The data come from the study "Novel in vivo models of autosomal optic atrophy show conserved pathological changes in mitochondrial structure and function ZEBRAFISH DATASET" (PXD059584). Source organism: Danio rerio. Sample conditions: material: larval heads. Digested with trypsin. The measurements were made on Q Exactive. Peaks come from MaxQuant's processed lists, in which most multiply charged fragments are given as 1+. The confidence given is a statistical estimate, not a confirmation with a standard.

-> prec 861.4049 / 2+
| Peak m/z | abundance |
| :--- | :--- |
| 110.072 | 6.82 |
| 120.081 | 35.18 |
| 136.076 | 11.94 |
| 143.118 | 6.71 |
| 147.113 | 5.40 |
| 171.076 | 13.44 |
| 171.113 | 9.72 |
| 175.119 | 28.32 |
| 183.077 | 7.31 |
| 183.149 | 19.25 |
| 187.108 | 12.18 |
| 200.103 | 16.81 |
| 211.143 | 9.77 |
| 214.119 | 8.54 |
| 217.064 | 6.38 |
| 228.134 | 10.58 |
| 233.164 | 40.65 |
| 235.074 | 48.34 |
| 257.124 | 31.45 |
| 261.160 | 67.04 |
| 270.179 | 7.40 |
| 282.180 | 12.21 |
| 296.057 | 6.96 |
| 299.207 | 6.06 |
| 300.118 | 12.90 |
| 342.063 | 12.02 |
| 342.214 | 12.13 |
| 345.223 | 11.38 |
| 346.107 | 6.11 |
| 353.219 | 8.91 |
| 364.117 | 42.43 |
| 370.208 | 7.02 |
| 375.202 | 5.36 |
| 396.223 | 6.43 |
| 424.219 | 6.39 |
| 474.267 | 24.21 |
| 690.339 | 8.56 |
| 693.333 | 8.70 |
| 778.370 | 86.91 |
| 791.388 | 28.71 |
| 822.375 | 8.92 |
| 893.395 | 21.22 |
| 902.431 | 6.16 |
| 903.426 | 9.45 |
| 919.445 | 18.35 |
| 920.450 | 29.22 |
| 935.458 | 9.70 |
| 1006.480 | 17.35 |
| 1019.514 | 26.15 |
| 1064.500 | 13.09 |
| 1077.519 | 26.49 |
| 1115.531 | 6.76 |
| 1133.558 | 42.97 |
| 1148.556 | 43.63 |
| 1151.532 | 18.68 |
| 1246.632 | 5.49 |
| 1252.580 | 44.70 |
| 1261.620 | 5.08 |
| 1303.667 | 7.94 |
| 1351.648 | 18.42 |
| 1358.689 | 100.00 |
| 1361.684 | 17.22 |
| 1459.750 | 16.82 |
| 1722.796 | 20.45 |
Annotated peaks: 175.119 y1, 778.370 y6, 893.395 y7, 1006.480 y8, 1077.519 y9, 1148.556 y10, 1358.689 y12, 235.074 b2, 364.117 b3, 171.076 b2-CH4SO, 217.064 b2-H2O, 300.118 b3-CH4SO, 346.107 b3-H2O, 282.180 int PIA, 353.219 int PIAA, 120.081 immonium F
Best match: M[Oxidation]SEPIAALDPTEFER, probability 99%
Modified residues: oxidation on M1; Monoisotopic mass: 1720.7978 Da; Intensity explained: 41%; Bond coverage: 8 of 14; Organism: Danio rerio; Observed mass: 1720.795 Da; Residues the ladder does not order: M1-S2, P4-I5, P10-E14